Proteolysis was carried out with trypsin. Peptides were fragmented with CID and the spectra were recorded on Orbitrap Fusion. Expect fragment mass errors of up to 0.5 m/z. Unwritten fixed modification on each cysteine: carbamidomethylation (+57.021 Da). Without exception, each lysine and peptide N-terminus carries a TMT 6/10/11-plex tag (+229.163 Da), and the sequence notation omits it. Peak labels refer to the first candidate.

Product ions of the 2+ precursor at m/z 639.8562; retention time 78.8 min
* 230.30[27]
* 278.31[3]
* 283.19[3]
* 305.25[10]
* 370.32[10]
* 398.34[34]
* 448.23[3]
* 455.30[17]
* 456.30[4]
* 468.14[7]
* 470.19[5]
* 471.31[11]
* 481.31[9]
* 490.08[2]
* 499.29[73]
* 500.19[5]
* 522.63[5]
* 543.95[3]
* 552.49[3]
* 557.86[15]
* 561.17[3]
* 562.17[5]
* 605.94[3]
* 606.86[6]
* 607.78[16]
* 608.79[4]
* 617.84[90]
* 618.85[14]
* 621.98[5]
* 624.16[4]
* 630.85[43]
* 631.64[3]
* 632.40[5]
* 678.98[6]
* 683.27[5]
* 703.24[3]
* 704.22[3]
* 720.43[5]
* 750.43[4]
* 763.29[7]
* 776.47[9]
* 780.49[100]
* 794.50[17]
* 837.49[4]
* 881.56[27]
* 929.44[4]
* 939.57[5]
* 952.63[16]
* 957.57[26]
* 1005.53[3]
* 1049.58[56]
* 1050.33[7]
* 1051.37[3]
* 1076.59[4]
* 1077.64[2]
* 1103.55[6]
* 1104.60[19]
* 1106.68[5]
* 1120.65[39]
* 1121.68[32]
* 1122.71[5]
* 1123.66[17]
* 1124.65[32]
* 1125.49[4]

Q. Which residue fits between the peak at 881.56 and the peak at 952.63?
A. The distance between the peaks is 71.07, which fits the residue mass of alanine (A), 71.04.

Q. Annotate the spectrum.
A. 780.49 (y6), 499.29 (b3), 630.85 (parent-H2O^2), 398.34 (b2), 881.56 (y7), 957.57 (b7), 1104.60 (b8), 794.50 (b6), 952.63 (y8), 471.31 (a3), 370.32 (a2), 305.25 (y2-NH3), 776.47 (b6-H2O), 481.31 (b3-H2O), 500.19 (b3 13C), 939.57 (b7-H2O)

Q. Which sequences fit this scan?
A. PATPPTYFR (firm, 99%)

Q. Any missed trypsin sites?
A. No missed sites.